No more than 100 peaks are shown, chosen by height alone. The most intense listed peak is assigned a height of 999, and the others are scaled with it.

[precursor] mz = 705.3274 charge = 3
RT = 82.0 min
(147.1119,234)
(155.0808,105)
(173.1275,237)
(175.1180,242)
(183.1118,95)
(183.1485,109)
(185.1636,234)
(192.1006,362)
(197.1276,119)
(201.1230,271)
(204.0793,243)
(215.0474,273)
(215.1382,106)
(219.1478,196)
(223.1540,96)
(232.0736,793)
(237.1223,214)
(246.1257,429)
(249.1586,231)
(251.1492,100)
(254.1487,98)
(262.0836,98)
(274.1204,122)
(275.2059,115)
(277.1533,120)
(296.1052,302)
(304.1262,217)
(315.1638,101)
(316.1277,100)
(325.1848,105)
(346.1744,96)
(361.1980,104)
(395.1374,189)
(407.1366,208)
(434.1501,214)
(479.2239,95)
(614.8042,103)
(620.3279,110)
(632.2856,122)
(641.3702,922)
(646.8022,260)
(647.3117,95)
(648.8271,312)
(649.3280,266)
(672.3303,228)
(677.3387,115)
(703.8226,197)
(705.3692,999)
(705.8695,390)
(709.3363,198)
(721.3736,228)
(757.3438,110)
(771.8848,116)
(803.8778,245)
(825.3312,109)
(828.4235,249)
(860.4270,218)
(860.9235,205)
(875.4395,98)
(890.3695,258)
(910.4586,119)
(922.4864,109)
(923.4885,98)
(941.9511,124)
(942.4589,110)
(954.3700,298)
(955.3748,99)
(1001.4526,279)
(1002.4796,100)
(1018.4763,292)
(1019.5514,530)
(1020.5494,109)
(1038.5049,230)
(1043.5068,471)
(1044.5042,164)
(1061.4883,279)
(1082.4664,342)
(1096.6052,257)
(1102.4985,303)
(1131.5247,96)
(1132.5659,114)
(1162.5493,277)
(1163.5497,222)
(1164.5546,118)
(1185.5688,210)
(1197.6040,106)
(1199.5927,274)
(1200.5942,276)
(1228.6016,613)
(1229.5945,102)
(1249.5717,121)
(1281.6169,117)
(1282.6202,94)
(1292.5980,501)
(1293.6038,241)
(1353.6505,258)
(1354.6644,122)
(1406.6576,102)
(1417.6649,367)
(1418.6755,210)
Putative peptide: AC[Carbamidomethyl]YLSLNPLKEESM[Oxidation]EGEK
Certainty: 99%
Could also be: none
Elemental formula: C89H144N22O33S2; Precursor error: -4.9 ppm; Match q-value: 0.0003; Source protein: ACTR1 (MEDL_5321, A0A8S3Q404); Protein positions: 222-239; Protein's organism: Mytilus edulis; Order not fixed by the main ion series: A1-C2, S5-L6, P8-L9, E12-E17
Peak identities: 147.1119 (y1) | 204.0793 (a2) | 232.0736 (b2) | 315.1638 (y3-H2O) | 325.1848 (LNP internal) | 395.1374 (b3) | 614.8042 (y11-CH4SO++) | 632.2856 (y6-CH4SO) | 646.8022 (y11++) | 771.8848 (y14-CH4SO++) | 803.8778 (y14++) | 825.3312 (y7) | 828.4235 (y15-CH4SO++) | 860.4270 (y15++) | 860.9235 (y15++ 13C) | 890.3695 (y8-CH4SO) | 941.9511 (y16++) | 942.4589 (y16++ 13C) | 954.3700 (y8) | 955.3748 (y8 13C) | 1082.4664 (y9) | 1228.6016 (y11-CH4SO) | 1229.5945 (y11-CH4SO 13C) | 1292.5980 (y11) | 1293.6038 (y11 13C) | 1406.6576 (y12)

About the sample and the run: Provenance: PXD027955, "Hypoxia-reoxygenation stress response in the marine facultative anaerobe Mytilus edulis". Source organism: Mytilus edulis. Recorded for this sample: material: digestive gland mitochondria; extract: phosphoprotein enrichment; treatment: normoxic control. The digesting enzyme was trypsin. Instrument: Q Exactive.